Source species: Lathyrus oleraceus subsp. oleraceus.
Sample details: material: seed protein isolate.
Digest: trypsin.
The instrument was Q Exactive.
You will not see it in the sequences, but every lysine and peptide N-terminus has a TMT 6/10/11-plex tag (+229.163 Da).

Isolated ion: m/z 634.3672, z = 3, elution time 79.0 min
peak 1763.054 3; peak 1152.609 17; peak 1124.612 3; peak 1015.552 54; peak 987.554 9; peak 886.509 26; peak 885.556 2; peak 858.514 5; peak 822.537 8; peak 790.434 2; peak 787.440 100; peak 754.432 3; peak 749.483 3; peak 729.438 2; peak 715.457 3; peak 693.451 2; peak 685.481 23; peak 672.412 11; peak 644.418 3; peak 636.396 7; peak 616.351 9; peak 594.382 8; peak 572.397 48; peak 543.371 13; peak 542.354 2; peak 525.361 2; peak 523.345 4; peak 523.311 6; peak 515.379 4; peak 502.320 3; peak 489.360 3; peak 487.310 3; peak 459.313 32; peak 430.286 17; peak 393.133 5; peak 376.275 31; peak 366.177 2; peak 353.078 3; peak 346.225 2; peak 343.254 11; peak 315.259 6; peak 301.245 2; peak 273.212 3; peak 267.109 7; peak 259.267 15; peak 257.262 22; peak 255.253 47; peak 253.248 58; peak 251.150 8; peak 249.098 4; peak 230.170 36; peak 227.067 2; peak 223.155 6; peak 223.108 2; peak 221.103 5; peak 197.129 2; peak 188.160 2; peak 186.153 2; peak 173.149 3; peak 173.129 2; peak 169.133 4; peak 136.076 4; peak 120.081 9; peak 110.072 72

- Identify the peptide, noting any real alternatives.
  LSIEDVEHLLM[Oxidation]K (near certain, 99%)

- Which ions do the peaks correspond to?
  787.440 is b5, 110.072 is imm. H, 1015.552 is b7, 572.397 is y3-CH4SO, 230.170 is cleaved tag, 459.313 is y2-CH4SO, 376.275 is y1, 886.509 is b6, 685.481 is y4-CH4SO, 430.286 is b2, 1152.609 is b8, 543.371 is b3, 672.412 is b4, 343.254 is b1, 987.554 is a7, 251.150 is internal-HL, 822.537 is y5-CH4SO, 267.109 is internal-EH, 636.396 is y3, 315.259 is a1, 223.155 is internal-HL-CO, 523.311 is y2, 858.514 is a6, 249.098 is internal-EH-H2O, 515.379 is a3, 749.483 is y4, 1124.612 is a8, 644.418 is a4, 366.177 is internal-VEH, 525.361 is b3-H2O

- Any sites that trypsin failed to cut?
  None present.